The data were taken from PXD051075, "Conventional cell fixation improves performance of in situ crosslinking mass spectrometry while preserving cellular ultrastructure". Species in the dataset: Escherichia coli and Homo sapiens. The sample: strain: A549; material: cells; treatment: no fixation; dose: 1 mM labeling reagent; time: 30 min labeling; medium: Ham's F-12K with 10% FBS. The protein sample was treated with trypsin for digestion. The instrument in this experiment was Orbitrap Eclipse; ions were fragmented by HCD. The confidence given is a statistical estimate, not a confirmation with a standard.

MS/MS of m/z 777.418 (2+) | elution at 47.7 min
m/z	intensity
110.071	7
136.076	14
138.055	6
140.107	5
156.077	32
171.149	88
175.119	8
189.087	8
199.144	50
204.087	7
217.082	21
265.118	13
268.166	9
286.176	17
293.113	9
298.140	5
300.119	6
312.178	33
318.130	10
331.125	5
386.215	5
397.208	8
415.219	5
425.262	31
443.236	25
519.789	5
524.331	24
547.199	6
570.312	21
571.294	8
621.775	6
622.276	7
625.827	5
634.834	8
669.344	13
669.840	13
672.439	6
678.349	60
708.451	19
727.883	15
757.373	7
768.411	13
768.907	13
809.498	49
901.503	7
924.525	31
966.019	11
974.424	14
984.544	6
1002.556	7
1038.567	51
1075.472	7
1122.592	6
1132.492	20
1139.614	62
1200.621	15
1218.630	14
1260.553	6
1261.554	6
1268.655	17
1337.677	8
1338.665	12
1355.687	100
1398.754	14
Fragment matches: 110.071 immonium H, 156.077 y1, 171.149 a2, 189.087 internal-SE-CO, 199.144 b2, 217.082 internal-SE, 268.166 b3-H2O, 286.176 b3, 300.119 internal-SET-H2O, 312.178 y2, 318.130 internal-SET, 331.125 internal-TND, 397.208 b4-H2O, 415.219 b4, 425.262 y3, 519.789 y8²⁺, 524.331 y4, 570.312 y9²⁺, 625.827 y10-H2O²⁺, 634.834 y10²⁺, 669.344 y11-H2O²⁺, 669.840 y11-NH3²⁺, 678.349 y11²⁺, 708.451 y5, 727.883 y12²⁺, 768.411 parent-H2O²⁺, 768.907 parent-NH3²⁺, 809.498 y6, 924.525 y7, 1038.567 y8, 1122.592 y9-NH3, 1139.614 y9, 1268.655 y10, 1337.677 y11-H2O, 1338.665 y11-NH3, 1355.687 y11, 1398.754 b12
First choice: VVSETNDTK(prop)VLRH - 90%
PTMs: propionylation on K9; Elemental formula: C66H112N20O23; Matched intensity: 78%; From protein: Keratin, type I cytoskeletal 18 (KRT18, P05783); Precursor neutral mass: 1552.821 Da